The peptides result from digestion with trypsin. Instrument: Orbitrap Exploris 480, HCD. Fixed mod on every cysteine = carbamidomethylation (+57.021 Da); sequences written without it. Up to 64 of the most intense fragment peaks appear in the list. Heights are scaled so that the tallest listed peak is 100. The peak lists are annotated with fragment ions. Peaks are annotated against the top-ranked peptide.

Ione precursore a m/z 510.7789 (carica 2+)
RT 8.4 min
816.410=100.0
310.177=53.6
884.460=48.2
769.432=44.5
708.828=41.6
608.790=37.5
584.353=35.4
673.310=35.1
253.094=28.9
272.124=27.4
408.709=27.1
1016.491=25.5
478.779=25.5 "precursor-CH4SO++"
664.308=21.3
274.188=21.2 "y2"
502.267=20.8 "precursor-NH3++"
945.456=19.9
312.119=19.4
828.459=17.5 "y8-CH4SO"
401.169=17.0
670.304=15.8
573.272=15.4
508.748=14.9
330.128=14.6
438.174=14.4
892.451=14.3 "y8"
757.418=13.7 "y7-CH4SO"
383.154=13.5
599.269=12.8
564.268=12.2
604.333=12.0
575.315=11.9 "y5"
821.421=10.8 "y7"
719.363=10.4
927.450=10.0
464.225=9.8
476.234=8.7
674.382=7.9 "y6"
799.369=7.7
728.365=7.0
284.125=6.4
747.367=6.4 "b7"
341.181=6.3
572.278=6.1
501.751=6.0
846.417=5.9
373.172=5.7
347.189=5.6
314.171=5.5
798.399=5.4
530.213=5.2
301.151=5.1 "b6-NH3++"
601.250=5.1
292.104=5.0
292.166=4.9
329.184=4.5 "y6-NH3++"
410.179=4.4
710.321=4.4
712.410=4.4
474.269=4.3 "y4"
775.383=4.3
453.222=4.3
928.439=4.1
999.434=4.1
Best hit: KAM[+15.9949]VTAEVR (strong)
Theoretical neutral mass: 1019.5434 Da | Precursor error: -0.1 ppm | Share of listed intensity explained: 16% | Observed mass: 1019.543 Da
Likely also present: LAEAEAEPDKEEAK, charge 3, m/z 510.58; its peaks: b3 314.171, y4 476.234, y5 604.333, y6 719.363, y7 816.410, y8 945.456, y9 1016.491